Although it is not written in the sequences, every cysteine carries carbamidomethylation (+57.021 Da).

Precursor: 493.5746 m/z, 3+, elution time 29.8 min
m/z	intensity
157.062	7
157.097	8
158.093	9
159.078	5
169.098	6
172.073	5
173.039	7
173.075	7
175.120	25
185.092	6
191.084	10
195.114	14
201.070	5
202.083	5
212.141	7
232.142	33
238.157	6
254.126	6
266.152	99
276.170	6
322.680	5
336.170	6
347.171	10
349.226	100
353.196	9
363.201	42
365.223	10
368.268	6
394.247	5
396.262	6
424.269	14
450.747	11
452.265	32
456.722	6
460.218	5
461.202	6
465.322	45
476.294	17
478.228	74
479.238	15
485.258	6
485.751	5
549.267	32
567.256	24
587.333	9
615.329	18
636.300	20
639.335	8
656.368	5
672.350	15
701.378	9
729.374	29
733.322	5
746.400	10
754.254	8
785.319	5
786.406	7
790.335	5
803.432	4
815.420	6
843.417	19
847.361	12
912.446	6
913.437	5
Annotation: 175.120 [y1 +R] | 276.170 [y2 +T] | 363.201 [y3 +S] | 478.228 [y4 +D] | 549.267 [y5 +A] | 636.300 [y6 +S] | 254.126 [b2 +D(-18.01)R] | 353.196 [b3 +V] | 452.265 [b4 +V] | 615.329 [b5 +Y] | 672.350 [b6 +G] | 729.374 [b7 +G] | 843.417 [b8 +N] | 158.093 [y1-NH3] | 460.218 [y4-H2O] | 461.202 [y4-NH3] | 733.322 [y7-NH3] | 790.335 [y8-NH3] | 847.361 [y9-NH3] | 336.170 [b3-NH3] | 912.446 [b9-H2O] | 456.722 [b9-H2O 2+] | 424.269 [a4] | 587.333 [a5] | 701.378 [a7] | 815.420 [a8]
Best match: D(-18.01)RVVYGGNSADSTR [0.85]
Mods: dehydration on D1; Monoisotopic mass: 1477.6910 Da; Mass error: +7.4 ppm; Bond coverage: 12 of 13; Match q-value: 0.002; Stretches of unproven order: D1-R2

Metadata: The sample was prepared from Bombyx mori. Experimental condition: material: whole animal; time: egg, freshly laid (white); stage: egg. The digesting enzyme was trypsin. Measured on Orbitrap Exploris 480 (HCD).